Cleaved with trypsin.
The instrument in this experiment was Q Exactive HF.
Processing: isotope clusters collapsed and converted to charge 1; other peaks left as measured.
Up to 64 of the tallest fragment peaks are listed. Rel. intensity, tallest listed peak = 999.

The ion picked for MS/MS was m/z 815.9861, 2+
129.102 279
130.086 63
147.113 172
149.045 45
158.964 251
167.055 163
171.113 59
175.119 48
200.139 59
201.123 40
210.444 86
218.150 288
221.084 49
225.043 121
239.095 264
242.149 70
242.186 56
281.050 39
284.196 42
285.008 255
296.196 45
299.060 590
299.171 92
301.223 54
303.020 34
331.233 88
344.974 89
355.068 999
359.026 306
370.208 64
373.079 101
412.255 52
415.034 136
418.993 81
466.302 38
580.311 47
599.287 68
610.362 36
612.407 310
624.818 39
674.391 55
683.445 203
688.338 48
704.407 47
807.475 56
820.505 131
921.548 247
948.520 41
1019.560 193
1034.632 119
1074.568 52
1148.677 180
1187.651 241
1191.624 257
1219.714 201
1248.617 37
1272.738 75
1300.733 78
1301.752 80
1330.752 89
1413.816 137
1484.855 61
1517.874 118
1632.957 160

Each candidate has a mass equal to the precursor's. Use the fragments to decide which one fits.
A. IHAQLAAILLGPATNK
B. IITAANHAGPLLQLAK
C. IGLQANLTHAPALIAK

Option C, IGLQANLTHAPALIAK. Matching the b and y ions to the spectrum gives 3 for A, 7 for B and 22 for C.

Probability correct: 0.99
Peak annotations: y6 at 612.407; y2 at 218.150; y1-H2O at 129.102; y9 at 921.548; b12 at 1187.651; y7 at 683.445; y12 at 1219.714; b10 at 1019.560; y11 at 1148.677; y1 at 147.113; b14 at 1413.816; y8 at 820.505; y10 at 1034.632; y15 at 1517.874; internal-GLQ at 299.171; y13-NH3 at 1330.752; y3 at 331.233; b13 at 1300.733; a13 at 1272.738; internal-GLQA at 370.208; y1-NH3 at 130.086; b15 at 1484.855; y2-H2O at 200.139; b2 at 171.113; precursor-NH3++ at 807.475; y13++ at 674.391; b4 at 412.255; b6-NH3 at 580.311; b3 at 284.196; b9 at 948.520; y2-NH3 at 201.123; internal-PALIA at 466.302; y12++ at 610.362